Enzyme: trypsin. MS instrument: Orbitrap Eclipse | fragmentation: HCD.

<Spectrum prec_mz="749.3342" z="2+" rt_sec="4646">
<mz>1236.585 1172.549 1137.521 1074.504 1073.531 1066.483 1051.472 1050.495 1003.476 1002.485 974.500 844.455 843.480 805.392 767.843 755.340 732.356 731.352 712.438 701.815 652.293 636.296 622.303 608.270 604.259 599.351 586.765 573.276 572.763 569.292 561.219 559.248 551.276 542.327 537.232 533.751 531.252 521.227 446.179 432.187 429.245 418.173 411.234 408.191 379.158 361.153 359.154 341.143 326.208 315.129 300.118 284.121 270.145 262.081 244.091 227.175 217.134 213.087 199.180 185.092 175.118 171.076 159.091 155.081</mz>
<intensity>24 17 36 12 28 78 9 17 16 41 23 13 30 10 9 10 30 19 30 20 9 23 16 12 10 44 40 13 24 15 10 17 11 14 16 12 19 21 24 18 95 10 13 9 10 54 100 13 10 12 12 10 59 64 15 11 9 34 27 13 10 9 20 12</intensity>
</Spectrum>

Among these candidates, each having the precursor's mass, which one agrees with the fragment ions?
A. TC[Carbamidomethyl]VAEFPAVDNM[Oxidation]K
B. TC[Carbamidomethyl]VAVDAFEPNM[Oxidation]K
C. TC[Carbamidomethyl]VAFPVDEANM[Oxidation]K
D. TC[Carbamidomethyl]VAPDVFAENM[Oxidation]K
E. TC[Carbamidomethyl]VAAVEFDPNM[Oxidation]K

D, that is, TC[Carbamidomethyl]VAPDVFAENM[Oxidation]K. The counts of b and y ions that match are 8 for A, 9 for B, 9 for C, 11 for D and 9 for E.

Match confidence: confident
Ions assigned:
mz,ion
262.081,b2
284.121,int. APD
315.129,int. AEN
361.153,b3
408.191,y3
432.187,b4
533.751,y9^2+
537.232,y4
608.270,y5
755.340,y6
1002.485,y9-CH4SO
1066.483,y9
1137.521,y10
1236.585,y11